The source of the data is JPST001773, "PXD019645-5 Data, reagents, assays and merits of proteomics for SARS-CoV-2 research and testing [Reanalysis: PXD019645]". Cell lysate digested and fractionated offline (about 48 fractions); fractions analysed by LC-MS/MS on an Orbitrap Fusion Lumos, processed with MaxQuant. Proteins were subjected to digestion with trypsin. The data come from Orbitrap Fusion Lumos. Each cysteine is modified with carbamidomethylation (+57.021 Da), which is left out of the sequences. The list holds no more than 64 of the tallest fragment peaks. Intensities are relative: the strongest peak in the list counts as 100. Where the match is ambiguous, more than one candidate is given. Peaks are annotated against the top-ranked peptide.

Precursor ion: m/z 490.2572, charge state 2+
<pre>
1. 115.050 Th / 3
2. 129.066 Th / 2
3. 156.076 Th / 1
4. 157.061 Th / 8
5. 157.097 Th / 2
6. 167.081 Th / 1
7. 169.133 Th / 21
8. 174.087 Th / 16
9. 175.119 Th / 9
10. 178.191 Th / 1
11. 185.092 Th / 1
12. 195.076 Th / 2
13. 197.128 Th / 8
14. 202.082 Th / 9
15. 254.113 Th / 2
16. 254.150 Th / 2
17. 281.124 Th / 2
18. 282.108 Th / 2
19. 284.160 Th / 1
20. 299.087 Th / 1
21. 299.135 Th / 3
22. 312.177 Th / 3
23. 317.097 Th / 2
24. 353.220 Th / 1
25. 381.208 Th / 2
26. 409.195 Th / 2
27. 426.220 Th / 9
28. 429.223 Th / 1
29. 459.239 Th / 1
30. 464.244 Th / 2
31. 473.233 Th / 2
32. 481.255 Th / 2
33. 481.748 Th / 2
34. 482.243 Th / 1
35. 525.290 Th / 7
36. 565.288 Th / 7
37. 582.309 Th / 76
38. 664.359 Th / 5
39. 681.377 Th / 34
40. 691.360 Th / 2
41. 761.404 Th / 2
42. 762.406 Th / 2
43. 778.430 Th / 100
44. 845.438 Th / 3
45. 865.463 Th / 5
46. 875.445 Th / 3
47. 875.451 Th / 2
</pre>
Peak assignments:
  175.119 y1
  312.177 y2
  426.220 y3
  525.290 y4
  582.309 y5
  681.377 y6
  778.430 y7
  865.463 y8
  202.082 b2
  299.135 b3
  409.195 y3-NH3
  565.288 y5-NH3
  761.404 y7-NH3
  381.208 y7-NH3++
  281.124 b3-H2O
  282.108 b3-NH3
  174.087 a2
  481.255 precursor-H2O++
  157.097 internal-VG
  167.081 internal-SP-H2O
  169.133 internal-PV-CO
  185.092 internal-SP
  197.128 internal-PV
  254.150 internal-PVG
  284.160 internal-SPV
  353.220 internal-PVGV
Best hit: NSPVGVNHR
Estimated confidence: 99%
Close rivals: none in contention
Precursor mass error: +0.3 ppm
Explained intensity: 87%
Measured neutral mass: 978.500 Da
Residues whose order the peaks leave open: none